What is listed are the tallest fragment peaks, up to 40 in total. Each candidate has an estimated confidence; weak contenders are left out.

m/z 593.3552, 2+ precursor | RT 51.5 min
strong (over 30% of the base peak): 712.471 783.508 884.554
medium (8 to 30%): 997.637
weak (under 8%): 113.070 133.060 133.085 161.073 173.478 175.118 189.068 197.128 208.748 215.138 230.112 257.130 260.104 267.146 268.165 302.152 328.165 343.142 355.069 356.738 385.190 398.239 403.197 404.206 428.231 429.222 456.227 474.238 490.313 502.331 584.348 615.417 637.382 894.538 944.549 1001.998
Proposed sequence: GMLTAPITILR
Posterior probability: 99%
Mods: none
Theoretical neutral mass: 1184.6951 Da
Matched intensity: 83%
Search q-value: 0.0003
Organism: Schizosaccharomyces japonicus
Annotation: a2+ 161.073 | y1+ 175.118 | b2+ 189.068 | int LT-H2O 197.128 | int LT 215.138 | b3+ 302.152 | y6++ 356.738 | b4-H2O+ 385.190 | b4+ 403.197 | b5-H2O+ 456.227 | b5+ 474.238 | y9-H2O++ 490.313 | y4+ 502.331 | parent-H2O++ 584.348 | y5+ 615.417 | y6+ 712.471 | y7+ 783.508 | y8+ 884.554 | y9+ 997.637

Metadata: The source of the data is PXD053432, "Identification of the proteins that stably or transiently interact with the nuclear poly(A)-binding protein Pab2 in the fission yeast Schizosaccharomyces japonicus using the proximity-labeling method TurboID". The origin of the sample is Schizosaccharomyces japonicus. The sample: material: vegetative cells; genotype: Pab2-TurboID fusion; treatment: bait: Pab2-TurboID proximity labeling; extract: streptavidin enrichment of biotinylated proteins. The enzyme used for digestion was trypsin. Spectra were recorded on Orbitrap Fusion using HCD fragmentation.